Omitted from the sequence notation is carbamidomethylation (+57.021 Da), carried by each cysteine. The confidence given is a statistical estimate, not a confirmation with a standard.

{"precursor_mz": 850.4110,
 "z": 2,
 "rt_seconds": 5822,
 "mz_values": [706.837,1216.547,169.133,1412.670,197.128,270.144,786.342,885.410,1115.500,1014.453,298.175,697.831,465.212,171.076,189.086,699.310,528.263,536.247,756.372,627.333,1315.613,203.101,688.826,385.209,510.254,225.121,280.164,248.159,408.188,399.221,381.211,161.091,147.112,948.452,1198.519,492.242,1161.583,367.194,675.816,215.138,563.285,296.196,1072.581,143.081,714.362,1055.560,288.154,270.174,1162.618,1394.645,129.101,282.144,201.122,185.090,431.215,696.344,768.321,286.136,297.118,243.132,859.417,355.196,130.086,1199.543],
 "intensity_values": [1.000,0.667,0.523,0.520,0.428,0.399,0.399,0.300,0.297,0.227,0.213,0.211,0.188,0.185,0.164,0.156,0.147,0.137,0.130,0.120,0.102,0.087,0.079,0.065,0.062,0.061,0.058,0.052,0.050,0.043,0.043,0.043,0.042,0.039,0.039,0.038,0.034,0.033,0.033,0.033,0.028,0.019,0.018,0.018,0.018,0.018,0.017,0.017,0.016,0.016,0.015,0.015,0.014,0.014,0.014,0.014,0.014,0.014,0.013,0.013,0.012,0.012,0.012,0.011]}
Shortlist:
1) STVPVTTEVSYAGCTK 99%
Mods: only the fixed ones
Molecular formula: C72H118N18O27S
Precursor mass error: -3.5 ppm
Explained intensity: 91%
Bonds covered: 14 of 15
Source protein: Mucin-2 (MUC2, Q02817)
Residues: 5186-5201
Taxon: Homo sapiens
Measured neutral mass: 1698.807 Da
Fragment annotation: y1 (147.112), y2 (248.159), y3 (408.188), y4 (465.212), y5 (536.247), y6 (699.310), y7 (786.342), y8 (885.410), y9 (1014.453), y10 (1115.500), y11 (1216.547), y12 (1315.613), y13 (1412.670), y13 2+ (706.837), y14 2+ (756.372), b2 (189.086), b3 (288.154), b4 (385.209), y1-H2O (129.101), y1-NH3 (130.086), y13-H2O (1394.645), y13-H2O 2+ (697.831), b2-H2O (171.076), b3-H2O (270.144), b4-H2O (367.194), a2 (161.091), int. VP-CO (169.133), int. TT-H2O (185.090), int. VP (197.128), int. TV (201.122), int. TT (203.101), int. TVP-H2O (280.164), int. VPV (296.196), int. TVP (298.175), int. PVTT (399.221), int. VTTE (431.215), int. PVTTE (528.263), int. PVTTEV (627.333)

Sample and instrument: Derived from Homo sapiens. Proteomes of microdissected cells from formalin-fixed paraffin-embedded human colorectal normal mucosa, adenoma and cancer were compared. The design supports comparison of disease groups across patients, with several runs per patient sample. Conditions of this sample: material: colorectal tissue, microdissected cells (FFPE); clinical group: normal mucosa. The experiment used HCD for fragmentation.